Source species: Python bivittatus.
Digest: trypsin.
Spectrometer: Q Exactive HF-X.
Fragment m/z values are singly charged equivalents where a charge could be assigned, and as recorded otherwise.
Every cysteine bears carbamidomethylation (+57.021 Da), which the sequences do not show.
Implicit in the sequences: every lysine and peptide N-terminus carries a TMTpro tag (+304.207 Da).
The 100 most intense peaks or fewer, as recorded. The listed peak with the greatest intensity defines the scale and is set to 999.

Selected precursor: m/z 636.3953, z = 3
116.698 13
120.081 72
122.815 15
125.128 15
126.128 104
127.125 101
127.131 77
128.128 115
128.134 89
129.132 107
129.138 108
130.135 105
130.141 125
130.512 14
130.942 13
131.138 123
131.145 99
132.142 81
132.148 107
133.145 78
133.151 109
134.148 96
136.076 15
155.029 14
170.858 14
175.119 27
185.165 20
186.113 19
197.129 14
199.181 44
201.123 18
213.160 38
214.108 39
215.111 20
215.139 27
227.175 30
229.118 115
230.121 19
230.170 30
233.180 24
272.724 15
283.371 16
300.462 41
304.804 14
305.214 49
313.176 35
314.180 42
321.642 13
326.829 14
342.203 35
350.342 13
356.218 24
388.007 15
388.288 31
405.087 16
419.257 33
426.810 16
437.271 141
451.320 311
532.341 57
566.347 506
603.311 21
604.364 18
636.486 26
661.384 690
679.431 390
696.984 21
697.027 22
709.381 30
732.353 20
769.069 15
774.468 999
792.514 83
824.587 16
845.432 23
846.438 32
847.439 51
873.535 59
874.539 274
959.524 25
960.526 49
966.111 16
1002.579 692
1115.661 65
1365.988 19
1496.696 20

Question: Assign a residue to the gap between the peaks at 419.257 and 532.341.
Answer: Gap: 113.084 | Match: leucine or isoleucine (L/I) | Residue mass: 113.084

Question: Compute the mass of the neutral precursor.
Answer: Evaluating 3 × (m/z − 1.00728) gives 1906.164 Da.

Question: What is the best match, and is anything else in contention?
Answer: NIEIVELLLDK
Estimated confidence: very strong

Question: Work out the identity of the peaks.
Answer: y1 451.32, y2 566.35, y3 679.43, y4 792.51, b1 419.26, b2 532.34, b3 661.38, b4 774.47, b5 873.54, b6 1002.58, b7 1115.66, int(IV-CO) 185.17, int(LL-CO) 199.18, int(VE-CO) 201.12, int(IV) 213.16, int(LL) 227.18, int(VE) 229.12, int(EIV) 342.20, int(IEI) 356.22, cleaved tag 305.21, tag reporter 126.13, tag reporter 127.13, tag reporter 127.13, tag reporter 128.13, tag reporter 128.13, tag reporter 129.13, tag reporter 129.14, tag reporter 130.14, tag reporter 130.14, tag reporter 131.14, tag reporter 131.15, tag reporter 132.14, tag reporter 132.15, tag reporter 133.15, tag reporter 133.15, tag reporter 134.15, int(VE) 13C 230.12

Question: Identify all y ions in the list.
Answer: y1, y2, y3 and y4.

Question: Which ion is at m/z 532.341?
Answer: What appears at m/z 532.341 is b2, namely the first 2 residues (NI), charge 1+.

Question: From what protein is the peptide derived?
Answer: Kinase D-interacting substrate of 220 kDa (KIDINS220, A0A9F2QYR9), residues 348 to 358.

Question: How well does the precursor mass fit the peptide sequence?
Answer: m/z (calc) = 636.3951; error = +0.2 ppm.